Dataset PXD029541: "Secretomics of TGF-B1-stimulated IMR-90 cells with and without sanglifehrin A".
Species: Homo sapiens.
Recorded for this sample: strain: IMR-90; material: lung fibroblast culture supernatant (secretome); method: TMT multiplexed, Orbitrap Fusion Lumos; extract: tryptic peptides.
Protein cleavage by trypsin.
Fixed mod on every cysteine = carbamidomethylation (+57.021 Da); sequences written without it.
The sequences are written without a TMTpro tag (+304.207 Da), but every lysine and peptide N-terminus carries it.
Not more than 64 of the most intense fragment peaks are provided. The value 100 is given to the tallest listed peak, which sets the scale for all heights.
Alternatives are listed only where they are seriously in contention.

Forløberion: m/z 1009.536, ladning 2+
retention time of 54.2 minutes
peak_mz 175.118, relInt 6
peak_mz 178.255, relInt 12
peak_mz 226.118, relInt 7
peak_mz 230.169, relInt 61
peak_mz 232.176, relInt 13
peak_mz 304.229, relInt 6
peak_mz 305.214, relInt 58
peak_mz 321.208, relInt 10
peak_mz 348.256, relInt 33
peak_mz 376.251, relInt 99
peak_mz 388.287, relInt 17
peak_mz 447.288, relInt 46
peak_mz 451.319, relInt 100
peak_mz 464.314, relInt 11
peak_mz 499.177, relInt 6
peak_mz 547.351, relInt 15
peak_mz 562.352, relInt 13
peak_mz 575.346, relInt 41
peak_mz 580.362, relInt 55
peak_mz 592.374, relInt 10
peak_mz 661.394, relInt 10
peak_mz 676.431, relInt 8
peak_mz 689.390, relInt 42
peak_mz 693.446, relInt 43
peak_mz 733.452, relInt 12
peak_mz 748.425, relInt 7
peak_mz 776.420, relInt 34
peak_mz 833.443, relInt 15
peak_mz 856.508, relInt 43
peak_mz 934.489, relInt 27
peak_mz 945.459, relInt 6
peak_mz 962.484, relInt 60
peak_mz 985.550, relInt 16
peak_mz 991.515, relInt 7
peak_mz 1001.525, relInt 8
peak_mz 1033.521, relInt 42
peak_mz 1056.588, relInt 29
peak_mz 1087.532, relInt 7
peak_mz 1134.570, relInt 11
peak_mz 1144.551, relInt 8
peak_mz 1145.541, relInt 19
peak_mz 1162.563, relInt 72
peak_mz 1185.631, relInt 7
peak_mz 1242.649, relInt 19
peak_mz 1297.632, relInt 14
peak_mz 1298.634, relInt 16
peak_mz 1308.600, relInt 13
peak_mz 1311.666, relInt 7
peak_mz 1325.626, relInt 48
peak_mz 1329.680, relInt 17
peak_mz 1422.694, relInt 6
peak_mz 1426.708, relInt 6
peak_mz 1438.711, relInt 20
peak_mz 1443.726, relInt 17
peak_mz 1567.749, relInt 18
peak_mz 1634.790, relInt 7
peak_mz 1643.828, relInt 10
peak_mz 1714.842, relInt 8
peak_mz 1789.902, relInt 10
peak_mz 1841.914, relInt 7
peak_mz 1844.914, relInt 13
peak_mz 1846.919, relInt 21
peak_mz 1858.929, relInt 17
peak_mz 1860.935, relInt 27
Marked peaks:
305.214 → intact tag
348.256 → a1
376.251 → b1
447.288 → b2
451.319 → y1
547.351 → a3
562.352 → y2-H2O
575.346 → b3
580.362 → y2
661.394 → a4
689.390 → b4
693.446 → y3
748.425 → a5
776.420 → b5
833.443 → b6
856.508 → y4
934.489 → a7
945.459 → b7-NH3
962.484 → b7
985.550 → y5
1033.521 → b8
1056.588 → y6
1134.570 → a9
1144.551 → b9-H2O
1145.541 → b9-NH3
1162.563 → b9
1185.631 → y7
1242.649 → y8
1297.632 → a10
1298.634 → a10 isotope
1308.600 → b10-NH3
1311.666 → y9-H2O
1325.626 → b10
1329.680 → y9
1426.708 → y10-NH3
1438.711 → b11
1443.726 → y10
1567.749 → b12
Likeliest peptide: AAQNSGEAEYIEK
Conf.: 0.99
Other candidates: none
Mods: only the fixed ones; Elemental formula: C75[13C]14H142N18[15N]4O30; Share of listed intensity explained: 78%; Cleavages seen: 12 of 12; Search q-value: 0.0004; Source protein: Laminin subunit beta-1 (LAMB1, P07942); Protein positions: 1662-1674; Precursor neutral mass: 2017.057 Da